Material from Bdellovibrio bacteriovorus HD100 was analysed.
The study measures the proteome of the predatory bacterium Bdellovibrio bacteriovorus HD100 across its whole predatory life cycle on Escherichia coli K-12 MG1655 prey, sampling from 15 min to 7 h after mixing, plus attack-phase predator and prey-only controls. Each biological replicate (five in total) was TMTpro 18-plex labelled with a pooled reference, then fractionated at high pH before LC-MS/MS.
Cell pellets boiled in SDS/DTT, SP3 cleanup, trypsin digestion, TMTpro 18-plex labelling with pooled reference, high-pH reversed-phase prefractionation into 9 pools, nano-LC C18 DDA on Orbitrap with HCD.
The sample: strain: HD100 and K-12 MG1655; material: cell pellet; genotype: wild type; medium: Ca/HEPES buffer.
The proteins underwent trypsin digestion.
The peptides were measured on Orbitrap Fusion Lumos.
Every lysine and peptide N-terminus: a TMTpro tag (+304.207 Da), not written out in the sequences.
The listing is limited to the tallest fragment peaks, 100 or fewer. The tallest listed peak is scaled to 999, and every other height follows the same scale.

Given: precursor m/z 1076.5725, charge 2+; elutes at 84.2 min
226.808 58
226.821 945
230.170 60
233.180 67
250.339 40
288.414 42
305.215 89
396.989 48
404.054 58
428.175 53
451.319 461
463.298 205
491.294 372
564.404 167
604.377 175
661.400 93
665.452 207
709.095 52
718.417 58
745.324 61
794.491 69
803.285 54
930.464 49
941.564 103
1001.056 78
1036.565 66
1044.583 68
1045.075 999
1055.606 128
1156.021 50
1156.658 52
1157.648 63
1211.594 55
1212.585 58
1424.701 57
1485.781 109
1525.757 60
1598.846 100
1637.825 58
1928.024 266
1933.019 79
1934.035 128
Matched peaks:
y1+	451.319
y2+	564.404
y3+	665.452
y4+	794.491
y5+	941.564
y6+	1055.606
y7+	1156.658
b1+	491.294
b2+	604.377
b3+	661.400
b4+	718.417
b8+	1211.594
b12-CH4SO+	1637.825
a1+	463.298
parent-CH4SO++	1044.583
tag ion	305.215
Peptide candidates: {"WLGGM[+15.9949]MTNFETIK": 0.60, "WLGGMM[+15.9949]TNFETIK": 0.40}
These differ only in where the modification sits.
From protein: Small ribosomal subunit protein uS2 (rpsB, Q6MGY6)
Residues: 96-108